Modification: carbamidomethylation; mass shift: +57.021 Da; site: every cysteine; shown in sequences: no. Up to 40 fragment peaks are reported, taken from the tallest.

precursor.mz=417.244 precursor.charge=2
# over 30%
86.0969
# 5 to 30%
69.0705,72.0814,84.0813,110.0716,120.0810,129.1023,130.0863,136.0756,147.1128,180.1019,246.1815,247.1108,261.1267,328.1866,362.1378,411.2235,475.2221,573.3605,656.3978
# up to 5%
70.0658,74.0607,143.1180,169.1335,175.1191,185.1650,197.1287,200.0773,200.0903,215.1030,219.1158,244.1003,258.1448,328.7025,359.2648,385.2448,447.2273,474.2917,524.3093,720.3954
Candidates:
1. IM(ox)VDIVK | secure, 99%
Mods: oxidation on M2
Formula: C37H68N8O11S
Bonds covered: 6 of 6
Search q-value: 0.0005
Organism: Rattus norvegicus
Measured neutral mass: 832.473 Da
Residues the ladder does not order: none
Labelled peaks:
- 147.1128: y_1+
- 246.1815: y_2+
- 359.2648: y_3+
- 474.2917: y_4+
- 573.3605: y_5+
- 720.3954: y_6+
- 261.1267: b_2+
- 475.2221: b_4+
- 129.1023: y_1-H2O+
- 130.0863: y_1-NH3+
- 656.3978: y_6-CH4SO+
- 197.1287: b_2-CH4SO+
- 411.2235: b_4-CH4SO+
- 524.3093: b_5-CH4SO+
- 447.2273: a_4+
- 385.2448: precursor-CH4SO++
- 215.1030: int(VD)
- 219.1158: int(M(ox)V-CO)
- 247.1108: int(M(ox)V)
- 328.1866: int(VDI)
- 362.1378: int(M(ox)VD)
- 72.0814: imm. V
- 84.0813: imm. K-NH3
- 86.0969: imm. L/I

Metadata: Sample origin: Rattus norvegicus. Sample conditions: method: nanoLC-MS/MS, data-dependent acquisition, label-free. Proteins were cut into peptides with trypsin.